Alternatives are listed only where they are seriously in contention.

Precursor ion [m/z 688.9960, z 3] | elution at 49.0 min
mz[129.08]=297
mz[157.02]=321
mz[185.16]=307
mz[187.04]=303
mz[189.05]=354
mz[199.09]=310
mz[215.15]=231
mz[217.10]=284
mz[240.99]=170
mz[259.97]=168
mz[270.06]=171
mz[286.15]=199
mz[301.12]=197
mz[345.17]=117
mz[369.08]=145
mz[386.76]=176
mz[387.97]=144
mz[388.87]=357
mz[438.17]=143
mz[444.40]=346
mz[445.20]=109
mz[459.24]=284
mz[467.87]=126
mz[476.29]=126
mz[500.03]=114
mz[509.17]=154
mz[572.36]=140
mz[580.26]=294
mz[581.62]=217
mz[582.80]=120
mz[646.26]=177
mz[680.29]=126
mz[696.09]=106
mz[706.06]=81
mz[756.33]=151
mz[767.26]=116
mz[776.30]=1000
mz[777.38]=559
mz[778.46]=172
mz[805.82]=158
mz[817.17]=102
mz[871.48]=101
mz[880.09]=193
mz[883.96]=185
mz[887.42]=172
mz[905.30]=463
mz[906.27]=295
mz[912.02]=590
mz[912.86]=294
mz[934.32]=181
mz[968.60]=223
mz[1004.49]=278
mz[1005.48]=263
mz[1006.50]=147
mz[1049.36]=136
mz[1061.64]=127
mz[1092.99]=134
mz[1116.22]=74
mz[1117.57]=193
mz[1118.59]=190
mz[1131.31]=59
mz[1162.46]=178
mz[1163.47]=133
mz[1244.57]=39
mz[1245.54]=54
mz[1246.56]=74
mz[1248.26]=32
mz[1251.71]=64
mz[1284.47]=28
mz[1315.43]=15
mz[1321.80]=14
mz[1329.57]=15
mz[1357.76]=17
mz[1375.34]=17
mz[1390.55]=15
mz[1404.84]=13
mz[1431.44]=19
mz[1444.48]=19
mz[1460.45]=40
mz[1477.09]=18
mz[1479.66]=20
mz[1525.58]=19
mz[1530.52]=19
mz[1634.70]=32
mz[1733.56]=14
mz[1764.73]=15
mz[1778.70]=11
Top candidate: DTSEEEEQLVEPVAAHGPK
ID confidence: 0.99
PTMs: none | Molecular formula: C87H137N23O35 | Monoisotopic mass: 2063.9647 Da | Explained intensity: 43% | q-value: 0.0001 | Order not shown by the fragments: D1-T2, S3-E4, P12-V13, G17-K19
Peak assignments:
129.08 y1-H2O
189.05 a2
199.09 b2-H2O
217.10 b2
301.12 y3
388.87 y8++
438.17 y4
444.40 y9-H2O++
459.24 y13+++
509.17 y5
580.26 y6
776.30 y8
777.38 y8 M+1
817.17 y15++
887.42 y9-H2O
905.30 y9
906.27 y9 M+1
1004.49 y10
1117.57 y11
1245.54 y12
1764.73 b16

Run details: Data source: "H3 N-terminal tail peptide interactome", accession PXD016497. The sample material stems from Xenopus laevis. Experimental condition: material: egg extract; extract: biotinylated H3.3 N-terminal tail peptide pull-down, streptavidin beads. Cleavage enzyme: trypsin. Mass spectrometer: Orbitrap Fusion. Fragmentation method: HCD. Fragment masses are of low resolution, good to about 0.5 m/z.